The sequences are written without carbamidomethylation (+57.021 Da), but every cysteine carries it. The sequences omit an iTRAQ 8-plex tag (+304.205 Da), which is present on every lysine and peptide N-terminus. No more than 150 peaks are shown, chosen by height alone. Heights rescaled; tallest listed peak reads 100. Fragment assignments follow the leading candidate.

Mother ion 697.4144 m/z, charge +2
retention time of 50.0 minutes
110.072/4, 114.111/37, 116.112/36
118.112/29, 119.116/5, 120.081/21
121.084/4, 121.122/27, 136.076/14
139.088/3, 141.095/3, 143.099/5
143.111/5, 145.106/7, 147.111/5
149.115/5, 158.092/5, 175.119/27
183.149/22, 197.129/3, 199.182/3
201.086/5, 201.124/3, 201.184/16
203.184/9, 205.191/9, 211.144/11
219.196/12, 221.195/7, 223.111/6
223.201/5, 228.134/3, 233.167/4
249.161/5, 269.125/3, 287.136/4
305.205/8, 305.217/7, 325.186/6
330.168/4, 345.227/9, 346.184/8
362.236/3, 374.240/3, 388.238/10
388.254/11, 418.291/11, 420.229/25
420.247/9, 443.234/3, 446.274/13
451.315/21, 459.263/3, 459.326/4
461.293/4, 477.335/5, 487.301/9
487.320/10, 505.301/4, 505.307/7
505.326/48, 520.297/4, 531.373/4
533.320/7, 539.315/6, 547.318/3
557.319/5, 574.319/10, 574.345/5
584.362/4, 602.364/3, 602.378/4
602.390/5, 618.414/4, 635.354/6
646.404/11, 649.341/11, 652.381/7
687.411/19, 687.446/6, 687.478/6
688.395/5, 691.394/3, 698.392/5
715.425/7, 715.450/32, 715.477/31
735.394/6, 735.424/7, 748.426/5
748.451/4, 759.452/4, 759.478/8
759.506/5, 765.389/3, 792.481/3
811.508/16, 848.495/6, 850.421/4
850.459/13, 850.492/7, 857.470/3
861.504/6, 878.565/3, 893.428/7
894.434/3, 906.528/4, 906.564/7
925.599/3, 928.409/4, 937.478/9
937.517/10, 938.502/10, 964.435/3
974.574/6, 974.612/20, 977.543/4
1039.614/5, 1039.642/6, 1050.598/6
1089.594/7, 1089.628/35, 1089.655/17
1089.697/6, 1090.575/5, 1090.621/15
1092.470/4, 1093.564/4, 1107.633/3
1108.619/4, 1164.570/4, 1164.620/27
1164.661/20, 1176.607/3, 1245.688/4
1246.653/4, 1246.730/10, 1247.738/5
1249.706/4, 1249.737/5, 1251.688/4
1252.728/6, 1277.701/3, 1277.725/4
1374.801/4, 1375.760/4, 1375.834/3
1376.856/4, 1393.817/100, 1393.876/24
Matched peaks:
- 505.326: a2
- 114.111: reporter ion
- 116.112: reporter ion
- 118.112: reporter ion
- 175.119: y1
- 121.122: reporter ion
- 974.612: y8
- 646.404: b3
- 420.247: b1
- 759.478: b4
- 533.320: b2
- 906.564: b5
- 635.354: y5
- 861.504: y7
- 748.426: y6
- 158.092: y1-NH3
- 119.116: reporter ion
- 287.136: y2-NH3
- 618.414: a3
- 878.565: a5
Peptide candidates: {"DLLLFLAER": 0.90}
PTMs: only the fixed ones; Molecular formula: C58[13C]7H108N15[15N]O17; Monoisotopic mass: 1392.8284 Da; Mass error: -10.1 ppm; Bond coverage: 6 of 8

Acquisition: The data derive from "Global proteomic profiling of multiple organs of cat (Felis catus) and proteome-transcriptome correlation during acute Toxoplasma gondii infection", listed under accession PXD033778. Organism: Felis catus. Digestion: trypsin. Run on TripleTOF 5600.